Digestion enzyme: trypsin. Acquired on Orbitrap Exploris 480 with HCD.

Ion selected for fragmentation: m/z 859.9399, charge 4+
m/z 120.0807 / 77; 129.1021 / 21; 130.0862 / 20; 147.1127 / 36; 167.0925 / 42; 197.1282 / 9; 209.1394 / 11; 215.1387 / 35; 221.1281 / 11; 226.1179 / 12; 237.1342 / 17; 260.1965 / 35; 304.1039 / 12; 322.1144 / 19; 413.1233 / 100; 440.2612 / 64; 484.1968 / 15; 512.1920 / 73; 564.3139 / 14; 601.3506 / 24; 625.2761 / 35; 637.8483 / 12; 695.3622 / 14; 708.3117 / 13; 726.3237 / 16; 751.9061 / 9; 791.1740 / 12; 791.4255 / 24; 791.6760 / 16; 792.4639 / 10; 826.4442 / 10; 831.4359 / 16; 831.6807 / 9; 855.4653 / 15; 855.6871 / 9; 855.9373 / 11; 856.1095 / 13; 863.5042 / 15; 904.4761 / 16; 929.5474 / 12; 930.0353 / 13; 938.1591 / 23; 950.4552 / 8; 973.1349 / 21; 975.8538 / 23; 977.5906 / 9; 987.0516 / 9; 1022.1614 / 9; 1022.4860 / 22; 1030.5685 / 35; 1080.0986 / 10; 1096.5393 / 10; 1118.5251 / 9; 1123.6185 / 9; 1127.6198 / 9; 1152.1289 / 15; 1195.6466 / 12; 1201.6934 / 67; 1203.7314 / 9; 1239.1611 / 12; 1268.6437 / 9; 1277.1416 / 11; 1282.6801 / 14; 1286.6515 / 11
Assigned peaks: {"147.1127": "y(1)", "260.1965": "y(2)", "792.4639": "y(7)", "863.5042": "y(8)", "1201.6934": "y(11)", "601.3506": "y(11)^2", "929.5474": "y(16)^2", "987.0516": "y(17)^2", "1030.5685": "y(18)^2", "1080.0986": "y(19)^2", "1123.6185": "y(20)^2", "1152.1289": "y(21)^2", "1195.6466": "y(22)^2", "1239.1611": "y(23)^2", "826.4442": "y(23)^3", "1282.6801": "y(24)^2", "904.4761": "y(25)^3", "938.1591": "y(26)^3", "975.8538": "y(27)^3", "791.1740": "y(29)^4", "413.1233": "b(3)", "512.1920": "b(4)", "625.2761": "b(5)", "726.3237": "b(6)", "1118.5251": "b(20)^2", "973.1349": "b(27)^3", "1022.1614": "b(28)^3", "129.1021": "y(1)-H2O", "130.0862": "y(1)-NH3", "708.3117": "b(6)-H2O", "484.1968": "a(4)", "855.6871": "prec-NH3^4", "197.1282": "internal LT-H2O", "209.1394": "internal HV-CO", "215.1387": "internal LT", "226.1179": "internal PQ", "237.1342": "internal HV", "120.0807": "imm F", "791.4255": "y(29)^4 isotope", "791.6760": "y(29)^4 2nd isotope", "855.9373": "prec-NH3^4 isotope"}
Peptide matches:
- DC[Carbamidomethyl]HVLTFSSSGSVSDHLVLH[Carbamidomethyl]PQLATGNFIIK | 35%
- DC[Carbamidomethyl]HVLTFSSSGSVSDH[Carbamidomethyl]LVLHPQLATGNFIIK | 35%
The doubt is over which residue is modified.